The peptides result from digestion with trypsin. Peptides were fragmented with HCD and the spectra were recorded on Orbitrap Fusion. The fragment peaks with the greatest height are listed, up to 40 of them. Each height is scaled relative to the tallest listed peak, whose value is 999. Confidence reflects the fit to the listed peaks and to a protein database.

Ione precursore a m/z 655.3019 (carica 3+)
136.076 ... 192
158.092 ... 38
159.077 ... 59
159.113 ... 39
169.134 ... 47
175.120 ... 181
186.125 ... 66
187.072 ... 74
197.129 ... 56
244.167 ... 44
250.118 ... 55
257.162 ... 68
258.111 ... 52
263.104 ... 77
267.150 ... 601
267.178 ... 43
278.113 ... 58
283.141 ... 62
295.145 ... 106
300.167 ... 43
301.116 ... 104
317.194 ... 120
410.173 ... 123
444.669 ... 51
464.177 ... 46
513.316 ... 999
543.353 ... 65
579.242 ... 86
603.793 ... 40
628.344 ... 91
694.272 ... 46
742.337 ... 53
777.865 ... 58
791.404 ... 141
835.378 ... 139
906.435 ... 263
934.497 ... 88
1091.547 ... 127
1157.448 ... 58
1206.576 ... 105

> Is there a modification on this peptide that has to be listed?
No, there is none to report.

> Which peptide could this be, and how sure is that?
FFDANYDGKDYDPVAAR
Probability correct: 0.99

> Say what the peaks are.
* 136.076 = imm Y
* 158.092 = y1-17
* 159.077 = int(DA-28)
* 169.134 = int(PV-28)
* 175.120 = y1
* 186.125 = int(GK)
* 187.072 = int(DA)
* 197.129 = int(PV)
* 250.118 = int(NY-28)
* 257.162 = y5^2+
* 263.104 = int(FD)
* 267.150 = a2
* 278.113 = int(NY)
* 295.145 = b2
* 300.167 = y3-17
* 301.116 = int(DAN)
* 317.194 = y3
* 410.173 = b3
* 464.177 = int(DANY)
* 513.316 = y5
* 603.793 = y11^2+
* 628.344 = y6
* 777.865 = y14^2+
* 791.404 = y7
* 835.378 = y15^2+
* 906.435 = y8
* 1091.547 = y10
* 1206.576 = y11

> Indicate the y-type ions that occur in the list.
y1, y3, y5, y6, y7, y8, y10, y11, y14 and y15.

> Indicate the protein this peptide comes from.
Microtubule-associated protein RP/EB family member 1 (MAPRE1, Q15691), residues 114 to 130.

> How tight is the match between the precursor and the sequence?
The theoretical value, m/z 655.2989, yields a relative error of +4.6 ppm.

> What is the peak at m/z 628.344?
It is y6 at m/z 628.344: the last 6 residues (DPVAAR), charge 1+.